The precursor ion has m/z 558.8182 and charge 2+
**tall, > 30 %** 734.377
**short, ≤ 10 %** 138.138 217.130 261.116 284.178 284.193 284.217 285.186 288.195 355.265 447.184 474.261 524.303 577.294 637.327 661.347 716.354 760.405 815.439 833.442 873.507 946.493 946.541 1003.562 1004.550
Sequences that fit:
1) LGLVPYGEIR (prob. 99%)
Mass error: -10.8 ppm; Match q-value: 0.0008
Interpreted peaks:
| m/z | ion |
|---|---|
| 734.377 | y6 |
| 284.193 | b3 |
| 833.442 | y7 |
| 716.354 | y6-H2O |
| 447.184 | int PYGE |
| 637.327 | y5 |
| 474.261 | y4 |
| 1003.562 | y9 |
| 946.541 | y8 |
| 815.439 | y7-H2O |

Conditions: Enzymatic digestion was performed using trypsin.